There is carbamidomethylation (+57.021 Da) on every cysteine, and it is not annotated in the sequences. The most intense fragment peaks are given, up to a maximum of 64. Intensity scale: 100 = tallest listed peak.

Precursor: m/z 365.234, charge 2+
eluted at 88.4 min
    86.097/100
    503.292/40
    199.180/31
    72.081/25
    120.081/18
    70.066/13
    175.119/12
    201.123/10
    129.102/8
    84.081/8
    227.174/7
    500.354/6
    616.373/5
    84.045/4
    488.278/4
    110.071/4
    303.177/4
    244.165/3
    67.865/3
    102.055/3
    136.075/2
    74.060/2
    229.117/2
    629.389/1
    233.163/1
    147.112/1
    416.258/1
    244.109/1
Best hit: LLSLGAR
Confidence: likely
Competing matches: LLSIGAR (unlikely)
Observed mass: 728.453 Da
Matched peaks (top candidate): imm(L/I) at 86.097; y1 at 175.119; a2 at 199.180; internal-LS at 201.123; b2 at 227.174; y3 at 303.177; y4 at 416.258; y5 at 503.292; y6 at 616.373

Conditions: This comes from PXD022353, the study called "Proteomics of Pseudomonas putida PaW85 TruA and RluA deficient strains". The sample was prepared from Pseudomonas putida KT2440. Proteins were proteolysed with trypsin. The instrument in this experiment was LTQ Orbitrap XL.